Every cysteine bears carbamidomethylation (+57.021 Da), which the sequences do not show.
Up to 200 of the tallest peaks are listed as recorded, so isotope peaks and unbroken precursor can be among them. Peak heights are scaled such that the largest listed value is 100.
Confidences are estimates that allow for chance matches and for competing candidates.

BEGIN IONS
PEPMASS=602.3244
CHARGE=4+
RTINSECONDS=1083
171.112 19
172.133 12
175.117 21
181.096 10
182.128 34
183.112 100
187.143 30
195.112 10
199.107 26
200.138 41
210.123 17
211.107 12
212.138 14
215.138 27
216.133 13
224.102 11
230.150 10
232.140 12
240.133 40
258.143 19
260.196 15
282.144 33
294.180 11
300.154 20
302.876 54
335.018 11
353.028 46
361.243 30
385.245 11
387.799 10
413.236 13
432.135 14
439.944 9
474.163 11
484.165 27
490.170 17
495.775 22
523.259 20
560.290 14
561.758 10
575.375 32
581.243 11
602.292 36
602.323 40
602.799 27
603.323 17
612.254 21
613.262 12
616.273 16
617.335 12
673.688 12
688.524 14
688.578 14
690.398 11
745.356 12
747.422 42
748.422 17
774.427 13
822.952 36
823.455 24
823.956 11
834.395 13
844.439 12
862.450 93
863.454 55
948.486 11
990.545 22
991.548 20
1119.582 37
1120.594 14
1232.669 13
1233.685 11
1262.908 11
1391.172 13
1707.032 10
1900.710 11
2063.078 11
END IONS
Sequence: QVASM[+15.9949]TKPTTIIEKN[+0.9840]GDTITIK
Estimated confidence: high
Modifications: oxidation on M5 and deamidation on N15 | Elemental formula: C103H180N26O37S | Share of listed intensity explained: 47% | Protein: Fatty acid-binding protein, heart (Fabp3, P11404) | Measured neutral mass: 2405.268 Da
Peak assignments:
y8: 862.450
y8 iso1: 863.454
y7: 747.422
a2: 200.138
int(VAS-H2O): 240.133
precursor++++: 602.323
y10: 1119.582
y15++: 822.952
b3-NH3: 282.144
y5: 575.375
y3: 361.243
y15++ iso1: 823.455
y9++: 495.775
y9: 990.545
int(PTT): 300.154
y9 iso1: 991.548
int(VAS): 258.143
b2-H2O: 210.123
y7 iso1: 748.422
b6-H2O: 616.273
y2: 260.196
y10 iso1: 1120.594
y11: 1232.669
int(PTTI): 413.236
y14++: 774.427
y8-H2O: 844.439
b7-NH3: 745.356
b2-NH3: 211.107
y15++ iso2: 823.956
y6: 690.398

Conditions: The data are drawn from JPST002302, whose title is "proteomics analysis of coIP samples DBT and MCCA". Sample species: Mus musculus. Conditions of this sample: genotype: wild type; treatment: anti-DBT antibody pull-down. Enzyme used for proteolysis: trypsin. Setup: Q Exactive, HCD.